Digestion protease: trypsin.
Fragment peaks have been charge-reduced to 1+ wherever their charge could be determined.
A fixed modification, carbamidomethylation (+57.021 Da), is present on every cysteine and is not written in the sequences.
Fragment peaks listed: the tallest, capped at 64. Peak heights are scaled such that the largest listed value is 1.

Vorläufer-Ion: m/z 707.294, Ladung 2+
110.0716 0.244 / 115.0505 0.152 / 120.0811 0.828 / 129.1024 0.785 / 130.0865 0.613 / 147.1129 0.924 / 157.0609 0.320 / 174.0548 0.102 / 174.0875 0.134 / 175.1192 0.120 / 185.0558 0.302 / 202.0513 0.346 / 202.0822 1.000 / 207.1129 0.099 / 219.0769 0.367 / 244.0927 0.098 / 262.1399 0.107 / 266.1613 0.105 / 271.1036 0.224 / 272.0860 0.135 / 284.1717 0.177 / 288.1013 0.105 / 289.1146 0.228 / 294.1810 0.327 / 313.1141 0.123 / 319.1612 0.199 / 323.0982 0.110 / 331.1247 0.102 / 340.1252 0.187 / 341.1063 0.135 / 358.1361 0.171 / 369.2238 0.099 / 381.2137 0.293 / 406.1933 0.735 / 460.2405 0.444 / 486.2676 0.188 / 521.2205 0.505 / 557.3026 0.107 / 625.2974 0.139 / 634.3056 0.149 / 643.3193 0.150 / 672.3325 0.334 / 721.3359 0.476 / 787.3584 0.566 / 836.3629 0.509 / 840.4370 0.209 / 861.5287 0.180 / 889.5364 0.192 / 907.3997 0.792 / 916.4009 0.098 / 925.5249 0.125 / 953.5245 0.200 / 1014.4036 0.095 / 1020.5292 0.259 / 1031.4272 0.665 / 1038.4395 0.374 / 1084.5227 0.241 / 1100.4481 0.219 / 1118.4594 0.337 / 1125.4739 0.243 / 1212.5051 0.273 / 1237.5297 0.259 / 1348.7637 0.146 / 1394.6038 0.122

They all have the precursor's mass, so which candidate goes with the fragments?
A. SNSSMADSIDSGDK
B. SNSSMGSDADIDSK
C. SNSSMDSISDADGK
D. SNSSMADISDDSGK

Best fit: A
The counts of b and y ions that match are 14 for A, 7 for B, 8 for C and 11 for D.

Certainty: 0.99
Fragment matches: 129.1024 (y1-H2O), 130.0865 (y1-NH3), 147.1129 (y1), 174.0875 (a2), 185.0558 (b2-NH3), 202.0822 (b2), 262.1399 (y2), 271.1036 (b3-H2O), 272.0860 (b3-NH3), 289.1146 (b3), 319.1612 (y3), 358.1361 (b4-H2O), 406.1933 (y4), 521.2205 (y5), 634.3056 (y6), 721.3359 (y7), 836.3629 (y8), 907.3997 (y9), 1038.4395 (y10), 1125.4739 (y11), 1212.5051 (y12)